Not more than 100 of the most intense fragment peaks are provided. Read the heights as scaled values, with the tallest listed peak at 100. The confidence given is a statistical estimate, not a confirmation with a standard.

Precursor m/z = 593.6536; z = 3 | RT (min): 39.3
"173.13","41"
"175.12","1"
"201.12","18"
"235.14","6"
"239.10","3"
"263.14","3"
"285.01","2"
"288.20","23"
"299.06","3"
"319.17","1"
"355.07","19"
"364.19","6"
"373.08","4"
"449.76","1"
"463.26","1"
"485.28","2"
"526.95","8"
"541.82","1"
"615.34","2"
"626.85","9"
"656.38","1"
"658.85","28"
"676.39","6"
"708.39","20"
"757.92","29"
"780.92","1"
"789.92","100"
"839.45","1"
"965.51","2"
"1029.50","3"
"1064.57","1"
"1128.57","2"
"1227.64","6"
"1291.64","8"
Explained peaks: 173.13 (a2), 175.12 (y1), 201.12 (b2), 235.14 (int(VY-28)), 263.14 (int(VY)), 288.20 (y2), 364.19 (b3), 449.76 (y7^2), 463.26 (b4), 485.28 (y8^2), 526.95 (y13^3), 541.82 (y9^2), 615.34 (y10^2), 626.85 (y11-64^2), 656.38 (y5), 658.85 (y11^2), 676.39 (y12-64^2), 708.39 (y12^2), 757.92 (y13-64^2), 780.92 (y13-18^2), 789.92 (y13^2), 839.45 (y14^2)
Best candidate: TVYVSM(+15.99)IALERPDLR
Certainty: confident
Competing matches: n/a
Elemental formula: C78H131N21O24S
Calculated monoisotopic mass: 1777.9397 Da
Matched intensity: 85%
Backbone bonds with an ion: 11 of 14
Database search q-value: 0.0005
Neutral mass: 1777.939 Da
Cleavage: one end was not made by the enzyme
Residues the ladder does not order: L9-E10, R11-D13

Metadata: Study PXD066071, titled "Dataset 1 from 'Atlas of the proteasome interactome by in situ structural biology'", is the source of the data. The sample derives from Homo sapiens. Experimental condition: treatment: in situ SDA crosslinking with UV; fraction: SEC fraction 8. Proteolytic enzyme: trypsin. Mass spectrometer used: Orbitrap Eclipse.